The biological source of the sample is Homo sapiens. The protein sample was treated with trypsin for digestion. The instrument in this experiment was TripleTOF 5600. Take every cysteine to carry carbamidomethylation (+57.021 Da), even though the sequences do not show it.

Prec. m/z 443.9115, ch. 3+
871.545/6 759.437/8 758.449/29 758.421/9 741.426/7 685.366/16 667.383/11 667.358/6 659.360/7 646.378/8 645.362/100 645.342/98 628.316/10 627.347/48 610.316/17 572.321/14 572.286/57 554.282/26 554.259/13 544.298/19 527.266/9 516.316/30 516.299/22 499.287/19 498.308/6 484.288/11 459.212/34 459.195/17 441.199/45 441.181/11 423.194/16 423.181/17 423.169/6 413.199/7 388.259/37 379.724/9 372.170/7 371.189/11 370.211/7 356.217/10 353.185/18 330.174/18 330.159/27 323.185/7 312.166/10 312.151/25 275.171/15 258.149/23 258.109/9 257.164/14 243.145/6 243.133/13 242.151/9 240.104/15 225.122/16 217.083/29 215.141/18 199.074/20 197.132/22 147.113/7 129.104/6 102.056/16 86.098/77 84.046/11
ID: ELSELIEQLQK (confidence 99%)
Formula: C58H100N14O21 | Calculated monoisotopic mass: 1328.7187 Da | Precursor error: -4.6 ppm | Explained intensity: 63% | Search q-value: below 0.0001 | Source protein: Periplakin (PPL, O60437) | Location: 26-36
Fragment ions: {"84.046": "imm(E-H2O)", "86.098": "imm(L/I)", "102.056": "a1", "147.113": "y1", "215.141": "a2", "217.083": "int SE", "225.122": "b2-H2O", "242.151": "int QL", "243.133": "b2", "258.109": "int EQ", "258.149": "y2-NH3", "275.171": "y2", "312.151": "b3-H2O", "323.185": "y5++", "330.159": "b3", "356.217": "int ELI", "370.211": "int QLQ", "379.724": "y6++", "388.259": "y3", "441.199": "b4-H2O", "459.212": "b4", "499.287": "y4-NH3", "516.316": "y4", "544.298": "y9++", "554.282": "b5-H2O", "572.286": "b5", "627.347": "y5-H2O", "645.362": "y5", "667.358": "b6-H2O", "685.366": "b6", "741.426": "y6-NH3", "758.449": "y6"}